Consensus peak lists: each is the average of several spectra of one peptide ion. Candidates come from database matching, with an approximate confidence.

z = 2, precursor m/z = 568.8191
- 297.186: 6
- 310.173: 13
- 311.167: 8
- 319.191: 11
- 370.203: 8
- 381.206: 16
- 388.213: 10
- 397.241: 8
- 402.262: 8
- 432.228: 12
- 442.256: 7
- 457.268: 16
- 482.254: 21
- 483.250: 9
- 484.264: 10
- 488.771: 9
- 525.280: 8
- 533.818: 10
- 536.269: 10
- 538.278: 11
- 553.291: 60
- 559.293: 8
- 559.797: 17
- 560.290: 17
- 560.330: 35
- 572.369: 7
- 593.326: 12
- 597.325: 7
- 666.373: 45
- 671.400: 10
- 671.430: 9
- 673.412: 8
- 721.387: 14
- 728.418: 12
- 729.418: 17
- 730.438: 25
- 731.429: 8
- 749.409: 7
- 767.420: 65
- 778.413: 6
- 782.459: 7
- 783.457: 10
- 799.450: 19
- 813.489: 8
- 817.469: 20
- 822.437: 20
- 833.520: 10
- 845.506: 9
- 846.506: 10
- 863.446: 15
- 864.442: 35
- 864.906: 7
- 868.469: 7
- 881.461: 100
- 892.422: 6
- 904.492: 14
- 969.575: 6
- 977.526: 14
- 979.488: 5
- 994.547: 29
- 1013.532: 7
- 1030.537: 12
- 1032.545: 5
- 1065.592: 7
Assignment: AALNTLATAYK
Est. probability: 0.99
Mods: none
Chemical formula: C51H85N13O16
Bond coverage: 8 of 10
Peak assignments: 310.173 -> y2, 370.203 -> b4, 381.206 -> y3, 432.228 -> y8-H2O^2+, 442.256 -> internal LNTL, 482.254 -> y4, 483.250 -> y4 13C, 488.771 -> y9-H2O^2+, 536.269 -> y5-NH3, 553.291 -> y5, 666.373 -> y6, 749.409 -> y7-H2O, 767.420 -> y7, 863.446 -> y8-H2O, 864.442 -> y8-NH3, 881.461 -> y8, 977.526 -> y9-NH3, 994.547 -> y9

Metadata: Source species: Zea mays. Tandem mass spectra were obtained by CID.